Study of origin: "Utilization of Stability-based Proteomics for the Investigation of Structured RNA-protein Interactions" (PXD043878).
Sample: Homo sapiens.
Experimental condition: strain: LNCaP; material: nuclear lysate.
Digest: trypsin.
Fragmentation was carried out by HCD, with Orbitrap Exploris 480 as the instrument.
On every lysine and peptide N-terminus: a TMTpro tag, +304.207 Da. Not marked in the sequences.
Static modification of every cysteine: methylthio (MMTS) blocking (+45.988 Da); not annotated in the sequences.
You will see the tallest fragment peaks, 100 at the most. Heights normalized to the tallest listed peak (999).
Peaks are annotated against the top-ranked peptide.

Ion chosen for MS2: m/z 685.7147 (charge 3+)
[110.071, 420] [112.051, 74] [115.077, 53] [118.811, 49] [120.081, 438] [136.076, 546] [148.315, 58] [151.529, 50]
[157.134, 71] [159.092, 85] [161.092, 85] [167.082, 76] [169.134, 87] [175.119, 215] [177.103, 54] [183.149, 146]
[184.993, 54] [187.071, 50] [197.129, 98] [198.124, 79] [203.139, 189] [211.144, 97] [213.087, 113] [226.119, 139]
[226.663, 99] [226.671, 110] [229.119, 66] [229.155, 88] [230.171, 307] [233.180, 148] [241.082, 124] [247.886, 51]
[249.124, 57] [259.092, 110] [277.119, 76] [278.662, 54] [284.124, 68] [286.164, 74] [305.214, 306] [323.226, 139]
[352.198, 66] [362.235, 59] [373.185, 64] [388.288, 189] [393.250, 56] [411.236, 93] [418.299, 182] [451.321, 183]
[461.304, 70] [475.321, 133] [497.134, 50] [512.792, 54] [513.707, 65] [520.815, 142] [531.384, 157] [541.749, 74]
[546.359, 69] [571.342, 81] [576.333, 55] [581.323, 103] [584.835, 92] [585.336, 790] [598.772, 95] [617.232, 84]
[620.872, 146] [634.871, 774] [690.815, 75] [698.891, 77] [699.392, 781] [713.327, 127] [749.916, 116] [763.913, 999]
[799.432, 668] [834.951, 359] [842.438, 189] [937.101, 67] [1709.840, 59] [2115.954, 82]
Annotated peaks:
763.913,b8²⁺
585.336,b5²⁺
699.392,b7²⁺
634.871,b6²⁺
799.432,b9²⁺
834.951,b10²⁺
305.214,intact tag
203.139,y2
520.815,b4²⁺
576.333,b5-H2O²⁺
Rank 1: KSESEVEEAAAIIA (99%)
Molecular formula: C77[13C]14H153N17[15N]4O31 | Bonds covered: 8 of 13 | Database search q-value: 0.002 | From protein: Drebrin (DBN1, Q16643) | Location: 271-284 | Organism: Homo sapiens | Order taken from the database: K1-S4, A11-I12, I13-A14